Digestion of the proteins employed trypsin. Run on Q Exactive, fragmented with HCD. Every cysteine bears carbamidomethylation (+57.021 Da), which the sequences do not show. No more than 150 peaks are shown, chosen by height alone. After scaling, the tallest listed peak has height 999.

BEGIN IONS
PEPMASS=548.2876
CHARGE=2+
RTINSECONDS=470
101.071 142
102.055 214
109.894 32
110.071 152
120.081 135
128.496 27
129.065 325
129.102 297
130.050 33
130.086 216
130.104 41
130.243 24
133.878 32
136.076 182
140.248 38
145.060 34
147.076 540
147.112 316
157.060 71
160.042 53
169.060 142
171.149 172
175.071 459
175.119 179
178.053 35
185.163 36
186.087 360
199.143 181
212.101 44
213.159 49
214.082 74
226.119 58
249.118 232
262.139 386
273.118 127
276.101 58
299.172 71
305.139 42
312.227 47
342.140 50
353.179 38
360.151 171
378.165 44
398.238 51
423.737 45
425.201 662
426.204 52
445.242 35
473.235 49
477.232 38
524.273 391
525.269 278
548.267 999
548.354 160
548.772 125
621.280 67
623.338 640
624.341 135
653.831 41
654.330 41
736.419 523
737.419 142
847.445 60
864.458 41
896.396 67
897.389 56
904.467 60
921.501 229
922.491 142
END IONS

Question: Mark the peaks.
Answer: 101.071 -> imm. Q, 129.102 -> y1-H2O, 130.086 -> y1-NH3, 130.104 -> y1-H2O 13C, 136.076 -> imm. Y, 145.060 -> SG internal, 147.076 -> a2, 147.112 -> y1, 157.060 -> b2-H2O, 171.149 -> VV-CO internal, 175.071 -> b2, 185.163 -> IV-CO internal, 186.087 -> GQ internal, 199.143 -> VV internal, 213.159 -> IV internal, 214.082 -> b3-H2O, 262.139 -> y2, 273.118 -> SGQ internal, 299.172 -> GQI internal, 312.227 -> IVV internal, 342.140 -> b4-H2O, 360.151 -> b4, 378.165 -> VYD internal, 398.238 -> GQIV internal, 423.737 -> y7-H2O(2+), 425.201 -> y3, 426.204 -> y3 13C, 445.242 -> a5, 473.235 -> b5, 477.232 -> VVYD internal, 524.273 -> y4, 623.338 -> y5, 624.341 -> y5 13C, 736.419 -> y6, 737.419 -> y6 13C, 847.445 -> y7-NH3, 904.467 -> y8-NH3, 921.501 -> y8

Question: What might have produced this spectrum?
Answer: {"SSGQIVVYDK": "secure, 99%"}

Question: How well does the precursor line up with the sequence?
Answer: Theoretical m/z = 548.2877, thus error = -0.1 ppm.

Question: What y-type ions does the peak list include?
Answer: y1, y2, y3, y4, y5, y6 and y8.